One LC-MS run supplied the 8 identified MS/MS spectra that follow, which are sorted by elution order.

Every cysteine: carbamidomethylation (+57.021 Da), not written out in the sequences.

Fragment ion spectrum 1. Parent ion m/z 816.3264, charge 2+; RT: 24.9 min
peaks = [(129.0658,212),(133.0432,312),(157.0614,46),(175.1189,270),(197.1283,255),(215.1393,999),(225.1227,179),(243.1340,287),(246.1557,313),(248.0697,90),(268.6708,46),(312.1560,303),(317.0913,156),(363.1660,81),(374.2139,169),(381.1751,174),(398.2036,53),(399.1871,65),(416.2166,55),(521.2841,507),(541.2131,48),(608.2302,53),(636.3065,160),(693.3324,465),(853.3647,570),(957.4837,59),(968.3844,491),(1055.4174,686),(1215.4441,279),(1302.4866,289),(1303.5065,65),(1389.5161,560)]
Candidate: EISSCSDCGDFQAR (99%)
Explained intensity: 85% | From protein: Serine--tRNA ligase (serS, Q1DAZ4) | Location: 349-362 | Observed mass: 1630.638 Da
Ion assignments: y1 +R = 175.12, y2 +A = 246.16, y3 +Q = 374.21, y4 +F = 521.28, y5 +D = 636.31, y6 +G = 693.33, y7 +C = 853.36, y8 +D = 968.38, y9 +S = 1055.42, y10 +C = 1215.44, y10++ = 608.23, y11 +S = 1302.49, y12 +S = 1389.52, b2 +EI = 243.13, b2-H2O = 225.12, b3-H2O = 312.16, b4-H2O = 399.19, a2 = 215.14, internal SC = 248.07, immonium C(cam) = 133.04

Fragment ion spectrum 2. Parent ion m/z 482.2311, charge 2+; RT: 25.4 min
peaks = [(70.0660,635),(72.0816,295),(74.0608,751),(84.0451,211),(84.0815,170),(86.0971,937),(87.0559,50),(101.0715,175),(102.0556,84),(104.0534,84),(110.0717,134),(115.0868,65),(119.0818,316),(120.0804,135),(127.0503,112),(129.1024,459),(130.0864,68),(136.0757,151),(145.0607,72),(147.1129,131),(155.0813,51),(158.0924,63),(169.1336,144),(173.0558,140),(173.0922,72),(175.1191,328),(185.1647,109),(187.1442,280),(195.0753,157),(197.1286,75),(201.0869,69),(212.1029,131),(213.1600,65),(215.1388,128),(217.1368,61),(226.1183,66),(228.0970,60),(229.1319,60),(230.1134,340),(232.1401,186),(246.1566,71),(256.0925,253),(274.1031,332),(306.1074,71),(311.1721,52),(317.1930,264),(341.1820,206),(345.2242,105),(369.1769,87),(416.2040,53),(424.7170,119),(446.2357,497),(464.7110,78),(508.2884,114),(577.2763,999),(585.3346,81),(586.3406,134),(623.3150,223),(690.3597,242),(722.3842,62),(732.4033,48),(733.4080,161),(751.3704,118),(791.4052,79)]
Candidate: GDTLMEAAR (99%)
Explained intensity: 46% | From protein: Polyprenyl synthase family protein (MXAN_3678, Q1D658) | Location: 33-41 | Observed mass: 962.448 Da
Ion assignments: y1 +R = 175.12, y2 +A = 246.16, y3 +A = 317.19, y4 +E = 446.24, y5 +M = 577.28, y6 +L = 690.36, y7 +T = 791.41, b2 +GD = 173.06, b3 +T = 274.10, y1-NH3 = 158.09, y2-NH3 = 229.13, b3-H2O = 256.09, b4-H2O = 369.18, a2 = 145.06, immonium T = 74.06, immonium E-H2O = 84.05, immonium L/I = 86.10, immonium E = 102.06, immonium M = 104.05
Likely co-fragmented peptide: NPQDYLGR (2+), giving b2 = 212.10, y2 = 232.14, y3 = 345.22, y4 = 508.29, y5 = 623.32, y6 = 751.37

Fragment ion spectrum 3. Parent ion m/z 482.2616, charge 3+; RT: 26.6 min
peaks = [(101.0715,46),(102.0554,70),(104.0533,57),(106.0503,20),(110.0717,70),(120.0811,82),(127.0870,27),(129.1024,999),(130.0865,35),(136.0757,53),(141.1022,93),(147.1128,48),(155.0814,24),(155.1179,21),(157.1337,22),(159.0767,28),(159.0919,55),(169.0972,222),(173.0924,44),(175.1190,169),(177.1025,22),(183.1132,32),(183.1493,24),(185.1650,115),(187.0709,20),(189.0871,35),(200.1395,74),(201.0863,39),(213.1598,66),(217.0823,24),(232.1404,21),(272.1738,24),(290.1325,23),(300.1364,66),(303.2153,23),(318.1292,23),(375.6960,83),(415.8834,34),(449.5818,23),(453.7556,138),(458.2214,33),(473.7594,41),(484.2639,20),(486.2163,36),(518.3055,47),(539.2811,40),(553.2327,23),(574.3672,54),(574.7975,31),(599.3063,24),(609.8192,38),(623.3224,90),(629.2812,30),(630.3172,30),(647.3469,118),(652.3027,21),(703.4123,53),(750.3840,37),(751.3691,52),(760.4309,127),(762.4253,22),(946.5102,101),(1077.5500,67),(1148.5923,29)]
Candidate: AKPAMWIENTKR (99%)
Explained intensity: 32% | From protein: Lipoprotein (MXAN_6185, Q1CZ57) | Location: 228-239 | Observed mass: 1443.763 Da
Ion assignments: y1 +R = 175.12, y2 +K = 303.22, y4 +NT = 518.31, y5 +E = 647.35, y6 +I = 760.43, y7 +W = 946.51, y7++ = 473.76, y8 +M = 1077.55, y8++ = 539.28, y9 +A = 1148.59, y9++ = 574.80, y10++ +P = 623.32, y10+++ = 415.88, b2 +AK = 200.14, y5-NH3 = 630.32, b2-NH3 = 183.11, internal PAM = 300.14, internal IENT = 458.22, internal PAMW = 486.22, immonium E = 102.06, immonium M = 104.05, immonium W = 159.09

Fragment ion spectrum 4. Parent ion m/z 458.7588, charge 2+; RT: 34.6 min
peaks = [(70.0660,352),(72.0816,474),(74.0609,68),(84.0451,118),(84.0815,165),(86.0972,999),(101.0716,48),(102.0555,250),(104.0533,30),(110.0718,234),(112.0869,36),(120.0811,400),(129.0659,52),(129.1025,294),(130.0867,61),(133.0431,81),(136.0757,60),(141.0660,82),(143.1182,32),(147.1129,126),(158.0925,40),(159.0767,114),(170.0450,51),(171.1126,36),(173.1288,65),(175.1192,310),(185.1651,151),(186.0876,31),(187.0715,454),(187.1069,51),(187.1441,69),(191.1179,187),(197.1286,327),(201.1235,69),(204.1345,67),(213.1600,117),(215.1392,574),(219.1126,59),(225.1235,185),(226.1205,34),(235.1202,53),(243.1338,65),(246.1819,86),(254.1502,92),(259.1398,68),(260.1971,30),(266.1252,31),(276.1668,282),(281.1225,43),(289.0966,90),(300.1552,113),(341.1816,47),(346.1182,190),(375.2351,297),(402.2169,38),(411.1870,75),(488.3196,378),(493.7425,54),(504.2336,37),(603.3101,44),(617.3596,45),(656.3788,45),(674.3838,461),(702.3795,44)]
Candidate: ELGELVTR (99%)
Explained intensity: 61% | Observed mass: 915.503 Da
Ion assignments: y1 +R = 175.12, y2 +T = 276.17, y3 +V = 375.24, y4 +L = 488.32, y5 +E = 617.36, y6 +G = 674.38, b2 +EL = 243.13, b3 +G = 300.16, y1-NH3 = 158.09, y2-NH3 = 259.14, y6-H2O = 656.38, b2-H2O = 225.12, b4-H2O = 411.19, a1 = 102.06, a2 = 215.14, internal LG-CO = 143.12, internal GE-CO = 159.08, internal LG = 171.11, internal VT-CO = 173.13, internal LV-CO = 185.17, internal GE = 187.07, internal VT = 201.12, internal LV = 213.16, immonium V = 72.08, immonium T = 74.06, immonium E-H2O = 84.05, immonium L/I = 86.10, immonium R-NH3 = 112.09

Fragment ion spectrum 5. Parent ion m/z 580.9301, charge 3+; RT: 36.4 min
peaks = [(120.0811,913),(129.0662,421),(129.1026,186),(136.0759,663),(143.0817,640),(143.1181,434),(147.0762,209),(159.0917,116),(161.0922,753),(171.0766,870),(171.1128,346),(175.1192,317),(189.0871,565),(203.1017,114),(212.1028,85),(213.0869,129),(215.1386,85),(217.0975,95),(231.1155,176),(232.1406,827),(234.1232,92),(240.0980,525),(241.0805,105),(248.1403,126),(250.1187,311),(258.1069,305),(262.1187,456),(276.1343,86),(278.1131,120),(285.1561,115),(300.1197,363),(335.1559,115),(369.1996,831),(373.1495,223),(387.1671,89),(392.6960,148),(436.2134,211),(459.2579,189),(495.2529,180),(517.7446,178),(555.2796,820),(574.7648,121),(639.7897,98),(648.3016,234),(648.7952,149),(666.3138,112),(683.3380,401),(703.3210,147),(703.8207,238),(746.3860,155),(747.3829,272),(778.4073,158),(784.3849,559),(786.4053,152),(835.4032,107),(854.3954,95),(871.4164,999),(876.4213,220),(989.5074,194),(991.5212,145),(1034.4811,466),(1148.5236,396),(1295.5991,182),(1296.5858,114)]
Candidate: STEQFNYSTQWHGR (99%)
Explained intensity: 71% | From protein: Uncharacterized protein (MXAN_6184, Q1CZ58) | Location: 125-138 | Observed mass: 1739.768 Da
Ion assignments: y1 +R = 175.12, y2 +G = 232.14, y3 +H = 369.20, y4 +W = 555.28, y5 +Q = 683.34, y6 +T = 784.38, y6++ = 392.70, y7 +S = 871.42, y7++ = 436.21, y8 +Y = 1034.48, y8++ = 517.74, y9 +N = 1148.52, y9++ = 574.76, y10 +F = 1295.60, y10++ = 648.30, b2 +ST = 189.09, y5-NH3 = 666.31, y7-NH3 = 854.40, y10-NH3++ = 639.79, y11-H2O++ = 703.32, y11-NH3++ = 703.82, b2-H2O = 171.08, b3-H2O = 300.12, a2 = 161.09, internal FN-CO = 234.12, internal EQ-H2O = 240.10, internal QF-CO = 248.14, internal NY-CO = 250.12, internal EQ = 258.11, internal FN = 262.12, internal QF = 276.13, internal NY = 278.11, immonium F = 120.08, immonium Y = 136.08, immonium W = 159.09

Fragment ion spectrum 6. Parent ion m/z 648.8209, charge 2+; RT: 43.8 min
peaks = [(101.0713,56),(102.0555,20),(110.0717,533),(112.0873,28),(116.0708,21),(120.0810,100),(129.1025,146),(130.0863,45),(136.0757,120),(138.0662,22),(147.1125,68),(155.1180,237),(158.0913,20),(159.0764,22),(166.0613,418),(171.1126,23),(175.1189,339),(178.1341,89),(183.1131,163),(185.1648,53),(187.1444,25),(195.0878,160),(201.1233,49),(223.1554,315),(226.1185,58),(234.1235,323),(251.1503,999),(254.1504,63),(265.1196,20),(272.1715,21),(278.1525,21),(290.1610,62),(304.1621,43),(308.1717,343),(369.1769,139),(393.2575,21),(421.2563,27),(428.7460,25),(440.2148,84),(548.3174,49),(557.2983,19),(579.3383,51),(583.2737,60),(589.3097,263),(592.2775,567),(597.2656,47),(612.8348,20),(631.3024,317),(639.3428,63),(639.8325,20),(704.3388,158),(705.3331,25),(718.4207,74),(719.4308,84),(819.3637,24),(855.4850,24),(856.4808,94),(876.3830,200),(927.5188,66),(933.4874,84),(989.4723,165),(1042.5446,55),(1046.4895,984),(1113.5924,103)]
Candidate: LHGLGDDWVER (99%)
Explained intensity: 60% | From protein: Peptidase, M16 (Pitrilysin) family (MXAN_3713, Q1D624) | Location: 413-423 | Observed mass: 1295.627 Da
Ion assignments: y1 +R = 175.12, y2 +E = 304.16, y4 +WV = 589.31, y5 +D = 704.34, y6 +D = 819.36, y7 +G = 876.38, y8 +L = 989.47, y9 +G = 1046.49, y10++ +H = 592.28, b2 +LH = 251.15, b3 +G = 308.17, b4 +L = 421.26, y1-NH3 = 158.09, y10-H2O++ = 583.27, b3-H2O = 290.16, a2 = 223.16, internal GL = 171.11, internal HG = 195.09, immonium E = 102.06, immonium H = 110.07, immonium R-NH3 = 112.09

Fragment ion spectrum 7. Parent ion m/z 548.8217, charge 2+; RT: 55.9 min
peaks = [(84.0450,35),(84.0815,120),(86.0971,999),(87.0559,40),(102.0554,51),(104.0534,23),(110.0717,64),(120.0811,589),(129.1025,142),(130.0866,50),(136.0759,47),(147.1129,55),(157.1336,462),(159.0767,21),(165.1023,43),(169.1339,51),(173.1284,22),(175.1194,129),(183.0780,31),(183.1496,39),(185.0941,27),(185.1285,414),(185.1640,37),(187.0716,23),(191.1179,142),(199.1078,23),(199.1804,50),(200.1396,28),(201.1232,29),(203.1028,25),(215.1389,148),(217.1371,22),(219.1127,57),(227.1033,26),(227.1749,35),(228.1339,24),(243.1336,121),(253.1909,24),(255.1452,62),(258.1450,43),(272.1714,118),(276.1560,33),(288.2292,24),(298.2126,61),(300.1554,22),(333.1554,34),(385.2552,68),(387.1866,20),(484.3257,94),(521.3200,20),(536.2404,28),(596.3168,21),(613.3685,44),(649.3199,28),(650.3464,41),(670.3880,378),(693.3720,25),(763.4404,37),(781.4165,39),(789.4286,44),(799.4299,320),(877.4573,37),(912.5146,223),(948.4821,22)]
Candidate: ALLEGEVLPR (99%)
Explained intensity: 64% | From protein: CinA-like protein (MXAN_1438, Q1DCC8) | Location: 158-167 | Observed mass: 1095.629 Da
Ion assignments: y1 +R = 175.12, y2 +P = 272.17, y3 +L = 385.26, y4 +V = 484.33, y5 +E = 613.37, y6 +G = 670.39, y7 +E = 799.43, y8 +L = 912.51, b2 +AL = 185.13, b3 +L = 298.21, y2-NH3 = 255.15, y7-H2O = 781.42, a2 = 157.13, internal EG-CO = 159.08, internal EG = 187.07, internal LL-CO = 199.18, internal LE-CO = 215.14, internal LL = 227.17, internal LE = 243.13, internal LEG = 300.16, immonium E-H2O = 84.05, immonium L/I = 86.10, immonium E = 102.06

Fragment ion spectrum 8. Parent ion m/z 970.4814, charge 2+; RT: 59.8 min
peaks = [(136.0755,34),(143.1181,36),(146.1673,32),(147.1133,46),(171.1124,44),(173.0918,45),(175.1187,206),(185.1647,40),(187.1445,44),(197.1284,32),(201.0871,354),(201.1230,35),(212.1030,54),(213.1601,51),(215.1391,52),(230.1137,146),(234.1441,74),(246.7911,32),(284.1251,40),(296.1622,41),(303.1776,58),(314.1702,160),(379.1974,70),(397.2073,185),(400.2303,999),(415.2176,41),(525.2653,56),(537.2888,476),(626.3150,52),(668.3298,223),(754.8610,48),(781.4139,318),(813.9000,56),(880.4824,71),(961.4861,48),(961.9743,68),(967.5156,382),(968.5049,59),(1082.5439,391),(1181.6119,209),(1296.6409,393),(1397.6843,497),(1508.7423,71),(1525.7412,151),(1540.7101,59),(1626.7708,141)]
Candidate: EALTQTDVDSVLMHPGAR (99%)
Explained intensity: 88% | From protein: Tetratricopeptide repeat protein (MXAN_3438, Q1D6T8) | Location: 1422-1439 | Observed mass: 1938.948 Da
Ion assignments: y1 +R = 175.12, y3 +GA = 303.18, y4 +P = 400.23, y5 +H = 537.29, y6 +M = 668.33, y7 +L = 781.41, y8 +V = 880.48, y9 +S = 967.52, y10 +D = 1082.54, y11 +V = 1181.61, y12 +D = 1296.64, y13 +T = 1397.68, y14 +Q = 1525.74, y15++ +T = 813.90, b2 +EA = 201.09, b3 +L = 314.17, b4 +T = 415.22, y14-NH3++ = 754.86, b3-H2O = 296.16, b4-H2O = 397.21, b5-H2O = 525.27, b6-H2O = 626.32, a2 = 173.09, precursor-NH3++ = 961.97, internal VL-CO = 185.16, internal LT-CO = 187.14, internal LT-H2O = 197.13, internal TQ-H2O = 212.10, internal VL = 213.16, internal LT = 215.14, internal TQ = 230.11

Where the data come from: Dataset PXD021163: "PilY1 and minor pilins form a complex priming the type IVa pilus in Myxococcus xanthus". Organism of origin: Myxococcus xanthus DK 1622. Conditions of this sample: strain: DK1622 derivative. Cleavage enzyme: trypsin. The instrument used was Q Exactive.